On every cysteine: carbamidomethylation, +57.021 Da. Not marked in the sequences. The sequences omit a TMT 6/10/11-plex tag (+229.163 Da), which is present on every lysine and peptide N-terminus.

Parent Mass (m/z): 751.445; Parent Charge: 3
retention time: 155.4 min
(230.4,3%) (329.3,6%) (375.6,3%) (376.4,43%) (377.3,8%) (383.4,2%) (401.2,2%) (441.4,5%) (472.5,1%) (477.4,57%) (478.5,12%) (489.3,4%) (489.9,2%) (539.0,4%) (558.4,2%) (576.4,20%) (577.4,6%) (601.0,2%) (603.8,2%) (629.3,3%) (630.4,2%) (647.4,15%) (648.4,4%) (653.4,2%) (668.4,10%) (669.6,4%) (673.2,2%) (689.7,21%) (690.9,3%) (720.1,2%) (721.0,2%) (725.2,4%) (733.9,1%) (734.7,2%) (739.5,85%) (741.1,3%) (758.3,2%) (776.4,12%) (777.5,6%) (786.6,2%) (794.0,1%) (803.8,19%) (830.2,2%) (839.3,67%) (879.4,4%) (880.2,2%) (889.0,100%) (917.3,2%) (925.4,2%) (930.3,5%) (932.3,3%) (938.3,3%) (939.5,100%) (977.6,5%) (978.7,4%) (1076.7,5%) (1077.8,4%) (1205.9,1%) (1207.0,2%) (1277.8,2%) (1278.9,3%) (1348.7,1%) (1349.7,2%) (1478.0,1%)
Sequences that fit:
  VPEIPLVVQ[Deamidated]DGVEAVTK (high)
Molecular formula: C97[13C]8H176N20[15N]2O31 | Explained intensity: 74% | Cleavages seen: 10 of 16 | Protein match: 60S ribosomal protein L4-B (PAPYR_3199, A0ABQ8UQ40) | Location: 733-749 | Neutral mass: 2251.313 Da | Order not shown by the fragments: P2-I4, P5-V7, Q9-G11
Matched peaks:
- 329.3: b1+
- 376.4: y1+
- 377.3: y1+ 13C
- 477.4: y2+
- 478.5: y2+ 13C
- 539.0: b8++
- 558.4: y3-H2O+
- 576.4: y3+
- 577.4: y3+ 13C
- 647.4: y4+
- 648.4: y4+ 13C
- 668.4: b4+
- 689.7: b11++
- 776.4: y5+
- 777.5: y5+ 13C
- 803.8: b13++
- 839.3: b14++
- 889.0: b15++
- 939.5: b16++
- 977.6: b7+
- 978.7: b7+ 13C
- 1076.7: b8+

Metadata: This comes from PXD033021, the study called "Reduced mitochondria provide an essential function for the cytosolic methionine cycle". The sample is from Paratrimastix pyriformis. The sample: material: cells; tmt channels: differential centrifugation subcellular fractions (LOPIT). enzyme=trypsin. Instrument: Orbitrap Fusion (fragmentation by CID). Expect fragment mass errors of up to 0.5 m/z.